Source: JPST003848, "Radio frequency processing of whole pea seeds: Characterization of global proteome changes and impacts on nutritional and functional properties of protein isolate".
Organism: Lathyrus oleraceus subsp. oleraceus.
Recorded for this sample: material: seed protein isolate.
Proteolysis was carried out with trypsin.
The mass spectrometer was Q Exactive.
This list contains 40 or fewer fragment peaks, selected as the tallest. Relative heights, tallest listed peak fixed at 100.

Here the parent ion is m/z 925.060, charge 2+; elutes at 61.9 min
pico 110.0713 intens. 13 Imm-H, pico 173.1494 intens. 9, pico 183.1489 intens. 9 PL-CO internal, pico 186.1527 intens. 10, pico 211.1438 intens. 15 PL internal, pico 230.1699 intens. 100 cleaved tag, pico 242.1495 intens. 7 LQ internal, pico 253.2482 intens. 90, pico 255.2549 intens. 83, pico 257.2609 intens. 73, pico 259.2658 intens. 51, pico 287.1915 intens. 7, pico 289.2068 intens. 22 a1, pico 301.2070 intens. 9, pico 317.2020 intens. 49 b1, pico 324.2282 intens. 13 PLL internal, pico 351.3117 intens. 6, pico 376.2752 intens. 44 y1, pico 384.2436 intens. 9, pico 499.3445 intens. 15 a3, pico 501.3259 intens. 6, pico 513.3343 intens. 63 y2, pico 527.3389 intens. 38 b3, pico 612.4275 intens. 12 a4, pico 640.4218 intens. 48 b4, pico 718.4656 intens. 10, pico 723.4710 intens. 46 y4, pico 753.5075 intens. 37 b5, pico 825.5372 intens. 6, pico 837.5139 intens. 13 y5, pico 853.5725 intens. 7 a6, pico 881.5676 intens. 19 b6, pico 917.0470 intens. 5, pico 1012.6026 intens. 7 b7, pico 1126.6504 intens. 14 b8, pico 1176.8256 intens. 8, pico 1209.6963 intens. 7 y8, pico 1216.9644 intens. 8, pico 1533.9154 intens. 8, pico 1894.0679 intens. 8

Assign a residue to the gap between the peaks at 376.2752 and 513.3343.
gap=137.0591; residue=histidine (H); residue mass=137.0589

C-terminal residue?
It is lysine (K).

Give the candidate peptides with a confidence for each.
[TMT6plex]-SPLLLQMNPIHK[TMT6plex]
How sure: firm

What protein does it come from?
Glutathione S-transferase (KIW84_010132, A0A9D5BDT6, Pisum sativum), residues 41 to 52 (other genes whose proteins hold it: 2).

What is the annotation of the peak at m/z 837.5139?
The peak at m/z 837.5139 belongs to y5, i.e. the last 5 residues (NPIHK), charge 1+.

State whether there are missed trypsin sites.
No.